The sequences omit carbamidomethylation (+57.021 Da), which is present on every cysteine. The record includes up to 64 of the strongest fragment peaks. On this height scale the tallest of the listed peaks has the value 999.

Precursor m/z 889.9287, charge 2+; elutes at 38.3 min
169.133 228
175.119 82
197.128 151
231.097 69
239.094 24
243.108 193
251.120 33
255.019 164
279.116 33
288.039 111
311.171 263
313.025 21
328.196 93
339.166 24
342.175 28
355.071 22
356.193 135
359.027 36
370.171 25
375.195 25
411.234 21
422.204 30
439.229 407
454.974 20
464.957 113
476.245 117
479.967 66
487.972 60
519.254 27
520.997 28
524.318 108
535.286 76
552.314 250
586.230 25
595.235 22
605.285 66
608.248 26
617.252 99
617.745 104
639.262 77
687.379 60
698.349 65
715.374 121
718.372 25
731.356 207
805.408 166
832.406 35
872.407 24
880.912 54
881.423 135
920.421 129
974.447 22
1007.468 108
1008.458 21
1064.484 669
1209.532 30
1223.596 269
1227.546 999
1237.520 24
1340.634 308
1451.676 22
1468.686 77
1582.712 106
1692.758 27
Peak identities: 1227.546 y11, 1064.484 y10, 439.229 b4, 1340.634 y12, 311.171 b3, 552.314 b5, 169.133 a2, 243.108 internal-NQ, 805.408 y7, 197.128 b2, 356.193 internal-NQL, 881.423 parent-NH3^2+, 920.421 y8, 715.374 b6, 476.245 y4, 524.318 a5, 1007.468 y9, 1582.712 y14, 175.119 y1, 1468.686 y13, 535.286 b5-NH3, 231.097 internal-ET, 605.285 y5, 698.349 b6-NH3, 687.379 a6, 880.912 parent-H2O^2+, 832.406 y15-H2O^2+, 1209.532 y11-H2O, 422.204 b4-NH3, 342.175 internal-VNQ, 519.254 internal-NQLY, 718.372 y6, 375.195 y3, 1451.676 y13-NH3, 974.447 b9, 411.234 a4
Match: PVNQLYGSDSLETAER
Probability: 99%
Not ruled out: none in contention
Modifications: none
Intensity explained: 75%
Cleavages seen: 13 of 15
Taxon: Homo sapiens

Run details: Material from Homo sapiens was analysed. Fragmentation | HCD.